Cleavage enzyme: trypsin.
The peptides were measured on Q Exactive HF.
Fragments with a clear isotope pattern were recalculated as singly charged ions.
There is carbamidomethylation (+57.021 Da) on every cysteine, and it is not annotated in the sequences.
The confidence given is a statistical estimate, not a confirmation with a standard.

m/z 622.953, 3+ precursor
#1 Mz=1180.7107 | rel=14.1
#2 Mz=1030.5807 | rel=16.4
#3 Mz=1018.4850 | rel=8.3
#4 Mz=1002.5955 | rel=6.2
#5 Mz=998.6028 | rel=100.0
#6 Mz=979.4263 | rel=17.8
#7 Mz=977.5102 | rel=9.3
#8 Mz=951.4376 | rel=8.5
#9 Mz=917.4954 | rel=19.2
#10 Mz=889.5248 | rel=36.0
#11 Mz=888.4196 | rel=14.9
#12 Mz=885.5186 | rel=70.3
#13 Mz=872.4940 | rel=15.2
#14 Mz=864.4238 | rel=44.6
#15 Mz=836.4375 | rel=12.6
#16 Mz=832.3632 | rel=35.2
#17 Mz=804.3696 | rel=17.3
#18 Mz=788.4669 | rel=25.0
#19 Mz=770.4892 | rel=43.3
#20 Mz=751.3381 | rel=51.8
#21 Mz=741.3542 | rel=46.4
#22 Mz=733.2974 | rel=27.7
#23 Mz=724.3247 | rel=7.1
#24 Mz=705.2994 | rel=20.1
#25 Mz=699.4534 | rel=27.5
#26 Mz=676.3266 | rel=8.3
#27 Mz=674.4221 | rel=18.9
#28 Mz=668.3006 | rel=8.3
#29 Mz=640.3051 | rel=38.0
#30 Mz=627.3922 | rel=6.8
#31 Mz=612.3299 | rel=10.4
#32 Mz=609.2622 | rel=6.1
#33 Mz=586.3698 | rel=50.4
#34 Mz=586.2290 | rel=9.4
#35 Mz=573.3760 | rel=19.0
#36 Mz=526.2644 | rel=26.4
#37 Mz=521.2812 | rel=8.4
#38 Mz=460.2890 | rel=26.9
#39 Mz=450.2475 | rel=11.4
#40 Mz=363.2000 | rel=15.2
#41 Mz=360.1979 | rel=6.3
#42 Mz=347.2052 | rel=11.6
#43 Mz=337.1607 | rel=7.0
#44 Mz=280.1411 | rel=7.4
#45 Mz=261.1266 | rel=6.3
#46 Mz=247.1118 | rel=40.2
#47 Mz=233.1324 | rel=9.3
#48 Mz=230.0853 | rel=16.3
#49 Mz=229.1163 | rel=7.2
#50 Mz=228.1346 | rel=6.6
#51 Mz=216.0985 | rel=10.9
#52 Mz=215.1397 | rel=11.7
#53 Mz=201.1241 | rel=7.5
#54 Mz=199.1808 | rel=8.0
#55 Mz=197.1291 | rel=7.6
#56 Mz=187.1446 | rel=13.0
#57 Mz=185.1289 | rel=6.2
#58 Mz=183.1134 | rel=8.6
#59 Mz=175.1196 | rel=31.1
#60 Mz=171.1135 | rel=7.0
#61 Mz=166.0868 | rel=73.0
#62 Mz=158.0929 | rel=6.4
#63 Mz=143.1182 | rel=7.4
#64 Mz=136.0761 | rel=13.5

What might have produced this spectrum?
FDEHGFVFFTNYTSR, near certain, 99%

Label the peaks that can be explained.
136.0761 [Imm-Y] | 158.0929 [y(1)-17] | 175.1196 [y(1)] | 363.2000 [y(3)] | 526.2644 [y(4)] | 586.2290 [b(5)] | 640.3051 [y(5)] | 705.2994 [a(6)] | 724.3247 [y(6)-17] | 733.2974 [b(6)] | 741.3542 [y(6)] | 804.3696 [a(7)] | 832.3632 [b(7)] | 888.4196 [y(7)] | 951.4376 [a(8)] | 979.4263 [b(8)]

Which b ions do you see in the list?
b5, b6, b7 and b8.

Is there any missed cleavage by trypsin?
Zero missed sites.

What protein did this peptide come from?
Pyridoxine/pyridoxamine 5'-phosphate oxidase (pdxH1, A0ABY3Z0I4), residues 84 to 98.